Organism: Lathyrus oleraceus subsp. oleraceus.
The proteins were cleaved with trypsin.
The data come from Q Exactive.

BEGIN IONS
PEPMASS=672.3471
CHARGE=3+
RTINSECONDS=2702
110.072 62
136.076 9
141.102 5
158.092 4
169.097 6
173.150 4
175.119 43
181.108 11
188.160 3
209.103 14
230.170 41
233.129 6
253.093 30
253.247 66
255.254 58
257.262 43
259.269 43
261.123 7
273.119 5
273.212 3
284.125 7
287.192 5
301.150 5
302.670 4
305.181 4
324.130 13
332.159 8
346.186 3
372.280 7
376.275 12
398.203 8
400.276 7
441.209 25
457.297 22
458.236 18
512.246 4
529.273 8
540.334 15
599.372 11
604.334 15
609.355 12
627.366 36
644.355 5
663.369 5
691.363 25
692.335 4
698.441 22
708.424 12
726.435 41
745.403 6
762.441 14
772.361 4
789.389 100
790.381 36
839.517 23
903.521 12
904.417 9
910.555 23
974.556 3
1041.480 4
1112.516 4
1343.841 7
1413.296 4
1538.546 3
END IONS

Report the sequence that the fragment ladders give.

A neutral mass of 2014.019 Da follows from the precursor at m/z 672.3471 with charge 3+.

y series, C-terminal end first, starting from the mass of water plus a proton (19.018):
y1 175.119: +156.101 = R
y? 458.236: +283.117 = a gap that could be P + W
y? 529.273: +71.037 = A
y? 692.335: +163.062 = Y
y? 789.389: +97.054 = P
y? 904.417: +115.028 = D
y? 1041.480: +137.063 = H
y? 1112.516: +71.036 = A
From the last y ion up to MH+: 902.51 = a gap that this step does not resolve

b-ion ladder, read starting at the N-terminus, from a single proton (1.007):
b1 287.192: +286.185 = G with the terminal +229.16
b2 400.276: +113.084 = L/I
b3 457.297: +57.021 = G
b4 604.334: +147.037 = M(+15.99)
b5 691.363: +87.029 = S
b7 903.521: +212.158 = a gap that could be L/I + V
b8 974.556: +71.035 = A

Result: (+229.16)-GLGM(+15.99)S[212.158]AHDPYA[283.117]R, incomplete where a mass is shown. Leu and Ile weigh the same, so both are written L.

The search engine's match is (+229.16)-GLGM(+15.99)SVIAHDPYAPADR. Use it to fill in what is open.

VI accounts for the 212.158 gap (calc. 212.152).
PAD accounts for the 283.117 gap (calc. 283.117).
Its calculated mass is 2014.015 Da, and the precursor gives 2014.019.

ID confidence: confident
Fragment matches: 789.389 (y7), 110.072 (Imm-H), 175.119 (y1), 230.170 (intact tag), 726.435 (b6-CH4SO), 627.366 (b5-CH4SO), 441.209 (y4-NH3), 691.363 (b5), 839.517 (b7-CH4SO), 910.555 (b8-CH4SO), 457.297 (b3), 458.236 (y4), 540.334 (b4-CH4SO), 604.334 (b4), 324.130 (internal AHD), 903.521 (b7), 904.417 (y8), 136.076 (Imm-Y), 529.273 (y5), 332.159 (internal PYA), 400.276 (b2), 284.125 (internal PAD), 372.280 (a2), 663.369 (a5), 287.192 (b1), 273.119 (y2-NH3), 772.361 (y7-NH3), 158.092 (y1-NH3), 512.246 (y5-NH3), 692.335 (y6), 1041.480 (y9), 1112.516 (y10), 974.556 (b8)